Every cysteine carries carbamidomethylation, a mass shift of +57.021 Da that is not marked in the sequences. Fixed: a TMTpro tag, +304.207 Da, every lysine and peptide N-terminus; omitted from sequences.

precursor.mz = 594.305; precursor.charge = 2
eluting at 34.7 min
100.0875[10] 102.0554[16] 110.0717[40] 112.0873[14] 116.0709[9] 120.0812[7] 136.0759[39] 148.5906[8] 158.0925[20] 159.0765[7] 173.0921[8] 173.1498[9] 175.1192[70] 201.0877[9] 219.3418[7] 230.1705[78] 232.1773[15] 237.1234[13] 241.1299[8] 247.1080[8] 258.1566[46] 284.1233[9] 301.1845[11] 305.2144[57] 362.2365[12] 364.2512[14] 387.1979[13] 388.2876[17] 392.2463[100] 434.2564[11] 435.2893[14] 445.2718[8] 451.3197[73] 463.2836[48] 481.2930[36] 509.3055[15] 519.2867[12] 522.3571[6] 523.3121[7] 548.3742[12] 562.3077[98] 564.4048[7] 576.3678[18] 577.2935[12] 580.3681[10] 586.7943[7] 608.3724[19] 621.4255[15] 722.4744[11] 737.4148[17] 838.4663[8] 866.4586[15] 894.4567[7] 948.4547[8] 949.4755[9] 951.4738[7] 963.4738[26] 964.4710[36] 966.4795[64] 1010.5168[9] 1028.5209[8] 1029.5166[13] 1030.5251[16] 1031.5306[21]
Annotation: [(175.1192, "y1 +R"), (362.2365, "b1 +G"), (509.3055, "b2 +F"), (608.3724, "b3 +V"), (737.4148, "b4 +E"), (866.4586, "b5 +E"), (158.0925, "y1-NH3"), (258.1566, "y2-CH4SO"), (387.1979, "y3-CH4SO"), (838.4663, "a5"), (562.3077, "parent-CH4SO++"), (102.0554, "imm. E"), (112.0873, "imm. R-NH3"), (120.0812, "imm. F"), (305.2144, "intact tag")]
Best candidate: GFVEEM(ox)R (0.90)
Elemental formula: C45[13C]7H83N11[15N]2O16S
Calculated mass: 1186.5977 Da
Explained intensity: 31%
Backbone bonds with an ion: 6 of 6
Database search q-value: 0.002

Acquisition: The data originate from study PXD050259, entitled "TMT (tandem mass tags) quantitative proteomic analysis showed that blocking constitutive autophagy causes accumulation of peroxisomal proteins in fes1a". The sample originates from Arabidopsis thaliana. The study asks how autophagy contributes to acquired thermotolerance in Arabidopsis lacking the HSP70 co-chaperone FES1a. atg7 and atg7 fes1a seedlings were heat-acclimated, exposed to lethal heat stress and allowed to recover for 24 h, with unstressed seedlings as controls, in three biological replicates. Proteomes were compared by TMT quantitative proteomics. The digesting enzyme was trypsin. Instrument: Q Exactive HF, HCD.